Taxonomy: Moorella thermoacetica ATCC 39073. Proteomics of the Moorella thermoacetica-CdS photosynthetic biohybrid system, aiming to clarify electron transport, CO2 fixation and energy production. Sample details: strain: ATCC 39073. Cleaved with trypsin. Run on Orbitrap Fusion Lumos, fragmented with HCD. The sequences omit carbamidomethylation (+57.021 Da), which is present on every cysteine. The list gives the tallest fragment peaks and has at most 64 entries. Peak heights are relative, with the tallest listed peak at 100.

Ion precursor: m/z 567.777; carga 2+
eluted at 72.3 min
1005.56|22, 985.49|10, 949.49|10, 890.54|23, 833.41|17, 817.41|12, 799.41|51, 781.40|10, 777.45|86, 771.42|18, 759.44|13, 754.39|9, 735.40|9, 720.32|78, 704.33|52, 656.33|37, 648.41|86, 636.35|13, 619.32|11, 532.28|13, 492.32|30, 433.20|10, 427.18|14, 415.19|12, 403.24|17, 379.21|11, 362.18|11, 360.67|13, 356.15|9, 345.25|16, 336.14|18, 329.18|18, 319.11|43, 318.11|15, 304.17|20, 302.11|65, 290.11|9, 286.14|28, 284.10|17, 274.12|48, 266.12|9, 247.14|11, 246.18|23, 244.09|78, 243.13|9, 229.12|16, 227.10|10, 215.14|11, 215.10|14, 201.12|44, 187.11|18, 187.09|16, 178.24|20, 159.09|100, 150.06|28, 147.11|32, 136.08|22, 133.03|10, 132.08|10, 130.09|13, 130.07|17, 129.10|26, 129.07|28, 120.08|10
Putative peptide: QHLVTGYWM
Estimated confidence: fair
Interpreted peaks:
- 136.08: imm(Y)
- 150.06: y1
- 159.09: imm(W)
- 266.12: b2
- 336.14: y2
- 362.18: b3-17
- 379.21: b3
- 619.32: b6-17
- 636.35: b6
- 771.42: a7
- 781.40: b7-18
- 799.41: b7
- 985.49: b8